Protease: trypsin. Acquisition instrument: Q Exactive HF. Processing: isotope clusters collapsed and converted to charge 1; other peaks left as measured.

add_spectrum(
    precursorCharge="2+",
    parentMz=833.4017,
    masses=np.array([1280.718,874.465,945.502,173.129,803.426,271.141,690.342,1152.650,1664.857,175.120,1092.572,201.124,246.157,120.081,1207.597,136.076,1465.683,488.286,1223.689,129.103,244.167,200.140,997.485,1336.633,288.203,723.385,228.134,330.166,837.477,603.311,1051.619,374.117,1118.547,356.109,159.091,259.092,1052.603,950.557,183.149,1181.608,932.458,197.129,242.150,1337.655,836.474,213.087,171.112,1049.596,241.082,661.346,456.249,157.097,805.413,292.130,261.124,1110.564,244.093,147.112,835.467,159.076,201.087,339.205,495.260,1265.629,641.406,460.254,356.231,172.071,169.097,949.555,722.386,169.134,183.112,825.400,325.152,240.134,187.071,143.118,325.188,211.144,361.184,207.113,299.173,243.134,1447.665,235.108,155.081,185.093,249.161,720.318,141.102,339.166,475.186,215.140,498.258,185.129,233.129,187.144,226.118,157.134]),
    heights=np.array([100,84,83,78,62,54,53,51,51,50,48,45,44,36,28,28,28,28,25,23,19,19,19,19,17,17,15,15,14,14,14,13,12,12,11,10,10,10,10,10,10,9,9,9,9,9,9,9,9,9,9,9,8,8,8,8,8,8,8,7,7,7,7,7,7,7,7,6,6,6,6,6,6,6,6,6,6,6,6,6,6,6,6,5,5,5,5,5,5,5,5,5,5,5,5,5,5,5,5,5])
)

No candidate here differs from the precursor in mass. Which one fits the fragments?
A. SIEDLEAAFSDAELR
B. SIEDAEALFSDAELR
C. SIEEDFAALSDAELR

Selected: C, SIEEDFAALSDAELR. For the b and y ions, the match counts are 9 for A, 9 for B and 14 for C.

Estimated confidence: 0.99
Labelled peaks:
175.120  y1
288.203  y2
488.286  y4
603.311  y5
690.342  y6
803.426  y7
874.465  y8
945.502  y9
1092.572  y10
1207.597  y11
1336.633  y12
1465.683  y13
201.124  b2
330.166  b3
1447.665  y13-H2O
183.112  b2-H2O
173.129  a2
157.134  internal-AL-CO
159.076  internal-DA-CO
185.129  internal-AL
187.071  internal-DA
201.087  internal-AE
215.140  internal-IE-CO
241.082  internal-EE-H2O
243.134  internal-IE
259.092  internal-EE
356.109  internal-EED-H2O
374.117  internal-EED
120.081  imm. F